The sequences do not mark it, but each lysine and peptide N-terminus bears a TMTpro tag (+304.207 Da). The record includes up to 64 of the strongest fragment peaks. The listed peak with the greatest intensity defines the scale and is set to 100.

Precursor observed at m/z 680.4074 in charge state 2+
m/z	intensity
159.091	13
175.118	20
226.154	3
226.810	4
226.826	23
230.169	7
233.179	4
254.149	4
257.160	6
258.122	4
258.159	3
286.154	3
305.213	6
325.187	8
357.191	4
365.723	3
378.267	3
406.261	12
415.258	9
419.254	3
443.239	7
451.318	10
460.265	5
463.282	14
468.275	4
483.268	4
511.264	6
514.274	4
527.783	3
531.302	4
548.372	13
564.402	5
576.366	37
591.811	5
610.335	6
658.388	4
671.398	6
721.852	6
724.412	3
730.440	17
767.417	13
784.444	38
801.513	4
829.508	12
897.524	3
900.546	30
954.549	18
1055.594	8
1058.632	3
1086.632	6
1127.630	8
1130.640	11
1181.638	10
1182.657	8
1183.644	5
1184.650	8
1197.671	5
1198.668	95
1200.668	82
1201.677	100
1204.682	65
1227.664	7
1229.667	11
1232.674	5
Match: TGLPGVAWVR
Chance of being right: 99%
Modified residues: only the fixed ones
Molecular formula: C57[13C]7H103N15[15N]2O15
Calculated mass: 1358.7995 Da
Bond coverage: 8 of 9
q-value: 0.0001
Stretches of unproven order: P4-G5
Fragment assignments:
Imm-W: 159.091
y1: 175.118
int PGV: 254.149
y2-NH3: 257.160
whole tag: 305.213
int GLPG: 325.187
int VAW: 357.191
a1: 378.267
b1: 406.261
y3-NH3: 443.239
y3: 460.265
b2: 463.282
int PGVAW: 511.264
y4-NH3: 514.274
y4: 531.302
a3: 548.372
b3: 576.366
int PGVAWV: 610.335
parent-H2O^2: 671.398
b5: 730.440
y7-NH3: 767.417
y7: 784.444
a6: 801.513
b6: 829.508
y8: 897.524
b7: 900.546
y9: 954.549
a8: 1058.632
b8: 1086.632

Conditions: Proteins were digested with trypsin. MS used: Orbitrap Fusion Lumos.